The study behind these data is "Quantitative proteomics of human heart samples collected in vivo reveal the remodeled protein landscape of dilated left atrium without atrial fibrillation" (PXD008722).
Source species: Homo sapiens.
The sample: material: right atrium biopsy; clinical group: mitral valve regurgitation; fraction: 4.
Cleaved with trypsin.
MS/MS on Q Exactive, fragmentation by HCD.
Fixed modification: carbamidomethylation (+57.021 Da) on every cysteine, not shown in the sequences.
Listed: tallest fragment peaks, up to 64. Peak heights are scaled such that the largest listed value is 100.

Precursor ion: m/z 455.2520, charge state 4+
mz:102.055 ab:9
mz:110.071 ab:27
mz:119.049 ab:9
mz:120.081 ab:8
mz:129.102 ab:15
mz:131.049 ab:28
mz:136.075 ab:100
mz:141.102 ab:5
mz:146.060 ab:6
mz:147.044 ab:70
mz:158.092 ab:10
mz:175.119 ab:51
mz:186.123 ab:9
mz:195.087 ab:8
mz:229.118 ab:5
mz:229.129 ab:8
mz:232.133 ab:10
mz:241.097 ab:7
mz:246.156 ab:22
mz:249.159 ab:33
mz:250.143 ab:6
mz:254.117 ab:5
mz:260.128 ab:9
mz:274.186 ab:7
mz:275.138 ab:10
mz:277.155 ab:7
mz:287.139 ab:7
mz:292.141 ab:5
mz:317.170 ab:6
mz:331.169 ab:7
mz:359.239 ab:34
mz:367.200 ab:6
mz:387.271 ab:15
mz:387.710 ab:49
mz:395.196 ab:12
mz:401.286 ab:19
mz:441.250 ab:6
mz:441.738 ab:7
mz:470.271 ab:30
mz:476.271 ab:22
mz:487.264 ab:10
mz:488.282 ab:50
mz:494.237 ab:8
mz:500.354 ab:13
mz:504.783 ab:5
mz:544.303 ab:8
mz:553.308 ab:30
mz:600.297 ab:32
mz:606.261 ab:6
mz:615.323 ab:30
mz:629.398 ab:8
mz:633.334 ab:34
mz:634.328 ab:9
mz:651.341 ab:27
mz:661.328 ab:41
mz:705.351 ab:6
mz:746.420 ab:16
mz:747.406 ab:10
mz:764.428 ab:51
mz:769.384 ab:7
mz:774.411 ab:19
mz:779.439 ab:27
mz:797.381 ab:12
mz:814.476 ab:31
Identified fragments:
175.119  y1+ +R
401.286  y3+ +LI
500.354  y4+ +V
629.398  y5+ +E
814.476  y7+ +GQ
476.271  y8++ +H
504.783  y9++ +G
553.308  y10++ +P
186.123  b2+ +GK
600.297  b6+
158.092  y1-NH3+
544.303  y10-H2O++
292.141  b6-NH3++
606.261  int. PGHGQE
102.055  imm E
110.071  imm H
Best match: GKVEADIPGHGQEVLIR (almost certain)
Elemental formula: C79H132N24O25 | Theoretical neutral mass: 1816.9795 Da | Precursor error: -0.4 ppm | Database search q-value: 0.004 | From protein: Myoglobin (MB, P02144) | Location: 16-32 | Taxon: Homo sapiens | Peptide ends: one end was not made by the enzyme | Order taken from the database: G1-K2, V3-D6, G11-Q12